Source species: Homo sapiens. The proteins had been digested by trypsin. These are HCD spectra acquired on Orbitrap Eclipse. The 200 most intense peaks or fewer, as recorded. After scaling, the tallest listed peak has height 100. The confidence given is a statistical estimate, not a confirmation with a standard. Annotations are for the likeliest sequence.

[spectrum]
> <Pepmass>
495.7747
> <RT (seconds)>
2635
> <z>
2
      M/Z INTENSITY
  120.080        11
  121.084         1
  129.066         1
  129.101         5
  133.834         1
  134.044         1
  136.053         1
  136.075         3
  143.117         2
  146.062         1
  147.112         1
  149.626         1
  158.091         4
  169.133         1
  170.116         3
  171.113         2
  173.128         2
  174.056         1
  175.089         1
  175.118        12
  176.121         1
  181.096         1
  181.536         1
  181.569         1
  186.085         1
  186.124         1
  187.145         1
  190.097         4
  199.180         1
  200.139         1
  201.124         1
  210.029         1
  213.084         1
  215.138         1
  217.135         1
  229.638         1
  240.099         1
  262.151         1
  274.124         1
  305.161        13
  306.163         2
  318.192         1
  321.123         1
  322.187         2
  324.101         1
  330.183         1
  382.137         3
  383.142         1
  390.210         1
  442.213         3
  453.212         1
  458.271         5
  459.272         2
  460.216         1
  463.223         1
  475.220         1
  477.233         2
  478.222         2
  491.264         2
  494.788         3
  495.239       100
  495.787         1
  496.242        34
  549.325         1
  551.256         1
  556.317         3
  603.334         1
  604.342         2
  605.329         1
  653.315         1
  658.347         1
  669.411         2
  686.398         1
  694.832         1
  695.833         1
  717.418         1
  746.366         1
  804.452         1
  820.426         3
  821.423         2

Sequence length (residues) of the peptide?
10 amino acid residues.

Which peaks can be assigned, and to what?
- 175.118: y1
- 158.091: y1-NH3
- 820.426: y8
- 491.264: y5
- 604.342: y6
- 821.423: y8+i
- 143.117: a2
- 171.113: b2
- 658.347: b7
- 717.418: y7
- 262.151: y2
- 274.124: b3
- 176.121: y1+i
- 330.183: CLL internal
- 390.210: y4

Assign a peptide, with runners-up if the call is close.
AVCLLTGASR
Assignment confidence: near certain

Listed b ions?
b2, b3 and b7.